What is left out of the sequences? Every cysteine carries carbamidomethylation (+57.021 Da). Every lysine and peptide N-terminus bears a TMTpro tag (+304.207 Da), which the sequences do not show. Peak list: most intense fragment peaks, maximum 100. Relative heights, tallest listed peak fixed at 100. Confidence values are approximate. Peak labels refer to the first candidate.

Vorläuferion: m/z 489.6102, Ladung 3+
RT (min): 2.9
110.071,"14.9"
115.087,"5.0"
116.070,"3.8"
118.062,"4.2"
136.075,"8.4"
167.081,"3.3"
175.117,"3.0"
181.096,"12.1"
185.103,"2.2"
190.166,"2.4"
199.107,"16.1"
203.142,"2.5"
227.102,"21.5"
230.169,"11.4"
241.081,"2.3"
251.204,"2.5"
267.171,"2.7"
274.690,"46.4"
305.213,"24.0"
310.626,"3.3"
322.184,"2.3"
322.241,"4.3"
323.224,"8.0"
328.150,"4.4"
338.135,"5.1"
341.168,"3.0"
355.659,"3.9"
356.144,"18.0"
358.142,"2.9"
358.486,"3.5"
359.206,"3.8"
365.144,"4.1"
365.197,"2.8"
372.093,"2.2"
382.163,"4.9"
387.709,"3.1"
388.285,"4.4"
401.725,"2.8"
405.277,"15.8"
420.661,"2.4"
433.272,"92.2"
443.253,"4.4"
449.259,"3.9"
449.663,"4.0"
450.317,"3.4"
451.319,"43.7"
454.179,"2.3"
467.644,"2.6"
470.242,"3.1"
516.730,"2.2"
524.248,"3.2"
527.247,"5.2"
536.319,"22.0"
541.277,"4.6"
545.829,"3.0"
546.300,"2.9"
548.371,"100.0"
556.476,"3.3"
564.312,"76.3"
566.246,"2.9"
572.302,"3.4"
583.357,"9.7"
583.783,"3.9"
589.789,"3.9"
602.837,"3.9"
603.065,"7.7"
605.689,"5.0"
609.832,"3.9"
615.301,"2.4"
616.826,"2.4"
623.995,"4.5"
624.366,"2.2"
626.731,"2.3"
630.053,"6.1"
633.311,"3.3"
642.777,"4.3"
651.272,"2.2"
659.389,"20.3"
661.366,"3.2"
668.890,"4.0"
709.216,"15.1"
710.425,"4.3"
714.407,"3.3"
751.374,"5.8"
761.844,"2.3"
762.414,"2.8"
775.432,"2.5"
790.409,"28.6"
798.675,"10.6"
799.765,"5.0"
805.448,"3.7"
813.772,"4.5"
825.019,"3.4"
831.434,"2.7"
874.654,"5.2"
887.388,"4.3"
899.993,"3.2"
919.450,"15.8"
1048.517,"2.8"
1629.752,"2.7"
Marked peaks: 451.319 y1 +K, 548.371 y2 +P, 274.690 y2++, 433.272 b1 +Q, 564.312 b2 +M, 661.366 b3 +P, 790.409 b4 +E, 919.450 b5 +E, 443.253 y5-H2O++, 546.300 b2-H2O, 405.277 a1, 536.319 a2, 762.414 a4, 199.107 int PE-CO, 227.102 int PE, 338.135 int PEE-H2O, 356.144 int PEE, 358.142 int MPE, 305.213 intact tag
Candidates, best first: {"QMPEEPK": "highly likely"}
Formula: C52[13C]14H109N11[15N]4O19S | Source protein: SEC23-interacting protein (SEC23IP, Q9Y6Y8) | Location: 624-630 | Organism: Homo sapiens

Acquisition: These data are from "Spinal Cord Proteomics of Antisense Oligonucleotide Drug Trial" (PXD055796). This sample is of Homo sapiens origin. Recorded for this sample: run type: fraction series; material: spinal cord tissue; extract: high-pH reversed-phase peptide fraction; fraction: 62. Protease: trypsin. MS2 spectra: HCD, acquired on Orbitrap Astral.